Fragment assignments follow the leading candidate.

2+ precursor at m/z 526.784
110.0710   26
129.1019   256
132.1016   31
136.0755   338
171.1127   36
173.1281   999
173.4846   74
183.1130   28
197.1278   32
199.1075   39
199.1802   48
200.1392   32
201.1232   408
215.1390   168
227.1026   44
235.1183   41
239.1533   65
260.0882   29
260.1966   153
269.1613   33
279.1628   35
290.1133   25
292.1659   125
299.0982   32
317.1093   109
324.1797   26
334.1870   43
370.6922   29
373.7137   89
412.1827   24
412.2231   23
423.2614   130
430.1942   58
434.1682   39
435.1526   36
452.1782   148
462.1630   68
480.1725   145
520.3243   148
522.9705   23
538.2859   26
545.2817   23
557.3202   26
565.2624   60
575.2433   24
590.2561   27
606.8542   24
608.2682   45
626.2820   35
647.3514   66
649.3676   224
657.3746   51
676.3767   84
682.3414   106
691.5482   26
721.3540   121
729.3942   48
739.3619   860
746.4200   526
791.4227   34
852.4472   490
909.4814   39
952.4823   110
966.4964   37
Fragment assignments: 132.1016 y1 | 260.1966 y2 | 423.2614 y3 | 538.2859 y4 | 682.3414 y6 | 739.3619 y7 | 852.4472 y8 | 201.1232 b2 | 721.3540 y7-H2O | 183.1130 b2-H2O | 173.1281 a2 | 171.1127 int. IG | 260.0882 int. GSD | 292.1659 int. YK | 317.1093 int. GGSD | 136.0755 imm(Y)
Peptide: SLIGGSDYKL [99%]
Mods: none; Matched intensity: 54%; Bonds covered: 7 of 9; From protein: AP-3 complex subunit sigma-2 (AP3S2, P59780); Position in protein: 54-63; Measured neutral mass: 1051.553 Da
Probable co-eluting peptide: GSYPEFVRV, 2+, precursor 527.27. Ions: 520.3243 y4 | 649.3676 y5 | 746.4200 y6 | 909.4814 y7

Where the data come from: The sample was prepared from Homo sapiens. The sample: run type: fraction series; strain: SK-N-MC expressing HLA-A*02:01; material: cells; health: Ewing sarcoma; treatment: untreated; extract: HLA class I peptides (bb7.2 immunoprecipitation); fraction: 10. The peptides were not produced by a protease digestion step. MS instrument: Orbitrap Fusion.